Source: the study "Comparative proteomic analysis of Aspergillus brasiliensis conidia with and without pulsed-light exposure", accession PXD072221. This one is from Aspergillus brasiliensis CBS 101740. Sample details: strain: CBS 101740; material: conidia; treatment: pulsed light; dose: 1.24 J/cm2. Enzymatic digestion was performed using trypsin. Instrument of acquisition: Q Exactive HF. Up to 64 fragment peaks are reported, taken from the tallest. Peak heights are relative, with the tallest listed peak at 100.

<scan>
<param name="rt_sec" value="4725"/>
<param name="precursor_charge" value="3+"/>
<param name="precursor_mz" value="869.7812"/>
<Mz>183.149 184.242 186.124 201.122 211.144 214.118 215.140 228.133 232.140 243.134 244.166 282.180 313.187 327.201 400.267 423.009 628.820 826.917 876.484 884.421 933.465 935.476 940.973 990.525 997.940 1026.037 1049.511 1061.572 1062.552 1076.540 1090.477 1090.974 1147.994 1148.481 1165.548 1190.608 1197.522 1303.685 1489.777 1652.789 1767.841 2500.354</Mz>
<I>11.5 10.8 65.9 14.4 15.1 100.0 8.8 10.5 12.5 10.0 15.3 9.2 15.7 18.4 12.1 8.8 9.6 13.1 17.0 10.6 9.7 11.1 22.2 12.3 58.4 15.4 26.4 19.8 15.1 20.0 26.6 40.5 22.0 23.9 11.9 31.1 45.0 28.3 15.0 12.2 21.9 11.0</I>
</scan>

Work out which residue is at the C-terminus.
The residue is lysine (K).

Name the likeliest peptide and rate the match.
VNLETGIIDYDALEANAELYRPK
Estimated confidence: 0.99
Could also be: none found

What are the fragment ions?
214.12	b2
186.12	a2
1190.61	y10
1303.69	y11
940.97	y16²⁺
1767.84	y15
1076.54	y19²⁺
1061.57	y9
327.20	b3
876.48	y7
1026.04	y18²⁺
244.17	y2
1489.78	y13
826.92	y14²⁺
990.53	y8
400.27	y3
884.42	y15²⁺
228.13	internal-NL
243.13	internal-LE
215.14	internal-LE-CO

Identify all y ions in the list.
y2, y3, y7, y8, y9, y10, y11, y13, y14, y15, y16, y18 and y19.

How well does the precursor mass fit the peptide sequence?
Error -0.4 ppm vs. calculated m/z 869.7815.

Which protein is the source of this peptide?
Serine hydroxymethyltransferase (ASPBRDRAFT_43425, A0A1L9UK25), residues 166 to 188.

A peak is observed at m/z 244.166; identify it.
m/z: 244.166 | Ion: y2 | Description: the last 2 residues (PK), charge 1+